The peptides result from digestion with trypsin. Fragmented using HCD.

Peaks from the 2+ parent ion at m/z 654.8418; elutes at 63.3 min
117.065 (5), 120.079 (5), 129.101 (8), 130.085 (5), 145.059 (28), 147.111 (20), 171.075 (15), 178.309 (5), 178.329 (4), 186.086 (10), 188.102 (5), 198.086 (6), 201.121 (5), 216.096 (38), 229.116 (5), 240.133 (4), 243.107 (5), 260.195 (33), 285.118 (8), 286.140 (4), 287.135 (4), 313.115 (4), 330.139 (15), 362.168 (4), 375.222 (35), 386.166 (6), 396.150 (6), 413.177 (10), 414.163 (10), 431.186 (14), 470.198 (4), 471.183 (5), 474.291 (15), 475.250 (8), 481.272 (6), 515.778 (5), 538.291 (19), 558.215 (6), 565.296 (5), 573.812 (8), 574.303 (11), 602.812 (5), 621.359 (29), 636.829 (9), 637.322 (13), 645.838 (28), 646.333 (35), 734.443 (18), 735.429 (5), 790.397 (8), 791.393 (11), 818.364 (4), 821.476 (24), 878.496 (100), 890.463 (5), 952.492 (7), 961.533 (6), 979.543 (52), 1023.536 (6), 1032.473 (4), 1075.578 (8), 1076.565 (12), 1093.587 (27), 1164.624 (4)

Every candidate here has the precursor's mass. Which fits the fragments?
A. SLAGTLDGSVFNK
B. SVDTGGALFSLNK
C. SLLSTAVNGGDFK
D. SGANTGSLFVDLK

Option D, SGANTGSLFVDLK. A count of matched b and y ions gives 2 for A, 1 for B, 2 for C and 15 for D.

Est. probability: 99%
Fragment ions:
878.496: y8
979.543: y9
216.096: b3
646.333: precursor-NH3^2+
375.222: y3
260.195: y2
621.359: y5
645.838: precursor-H2O^2+
145.059: b2
1093.587: y10
821.476: y7
147.111: y1
538.291: y10-H2O^2+
734.443: y6
330.139: b4
474.291: y4
431.186: b5
1076.565: y10-NH3
574.303: y11-NH3^2+
414.163: b5-NH3
413.177: b5-H2O
186.086: internal-AN
1075.578: y10-H2O
573.812: y11-H2O^2+
129.101: y1-H2O
475.250: internal-LFVD
961.533: y9-H2O
558.215: b7-NH3
481.272: y9-H2O^2+
198.086: b3-H2O
117.065: a2
201.121: internal-SL
120.079: imm F
243.107: internal-GAN
229.116: internal-DL
602.812: y12-NH3^2+
130.085: y1-NH3
471.183: b6-NH3
188.102: a3
470.198: b6-H2O
287.135: internal-ANT
313.115: b4-NH3
818.364: b9-NH3
362.168: internal-FVD
1164.624: y11